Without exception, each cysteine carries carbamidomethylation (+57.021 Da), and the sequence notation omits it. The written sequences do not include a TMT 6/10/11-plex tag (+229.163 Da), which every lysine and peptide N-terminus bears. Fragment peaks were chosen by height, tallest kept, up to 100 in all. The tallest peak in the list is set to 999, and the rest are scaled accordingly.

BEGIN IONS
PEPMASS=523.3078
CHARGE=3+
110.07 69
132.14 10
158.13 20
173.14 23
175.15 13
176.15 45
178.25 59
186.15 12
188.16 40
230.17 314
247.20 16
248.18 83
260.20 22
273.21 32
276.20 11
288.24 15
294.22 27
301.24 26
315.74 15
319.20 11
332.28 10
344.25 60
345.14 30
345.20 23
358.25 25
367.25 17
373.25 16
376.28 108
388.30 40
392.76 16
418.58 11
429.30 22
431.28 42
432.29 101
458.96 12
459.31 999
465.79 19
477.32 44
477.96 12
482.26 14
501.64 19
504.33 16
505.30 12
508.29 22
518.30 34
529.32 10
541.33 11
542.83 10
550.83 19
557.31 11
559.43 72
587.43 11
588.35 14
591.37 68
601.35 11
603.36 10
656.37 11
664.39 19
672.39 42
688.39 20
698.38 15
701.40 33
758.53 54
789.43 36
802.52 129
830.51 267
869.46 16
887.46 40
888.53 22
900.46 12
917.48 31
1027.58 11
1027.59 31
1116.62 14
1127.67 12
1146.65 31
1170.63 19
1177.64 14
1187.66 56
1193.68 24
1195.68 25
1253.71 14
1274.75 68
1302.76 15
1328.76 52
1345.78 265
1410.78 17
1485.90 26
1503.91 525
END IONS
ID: KQDM[Oxidation]NTK (almost certain)
Molecular formula: C58[13C]12H121N14[15N]3O20S; Calculated monoisotopic mass: 1566.9008 Da; Error: +0.5 ppm; Intensity explained: 45%; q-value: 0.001; Source protein: Kelch-like protein 14 (KLHL14, Q9P2G3); Position in protein: 501-507; Order taken from the database: none
Fragment annotation: {"whole tag": 230.17, "b1++": 294.22, "b2++": 358.25, "y1": 376.28, "y2-H2O": 459.31, "y2": 477.32, "a1": 559.43, "b1": 587.43, "y3": 591.37, "y5-CH4SO": 789.43, "a3": 802.52, "b3": 830.51, "y6-CH4SO": 917.48, "b5-CH4SO": 1027.59}

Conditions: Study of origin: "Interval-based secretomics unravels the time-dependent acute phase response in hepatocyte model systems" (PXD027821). The sample comes from Homo sapiens. The sample: material: secretome (cell culture supernatant). The protein sample was treated with trypsin for digestion. Instrument of acquisition: Q Exactive.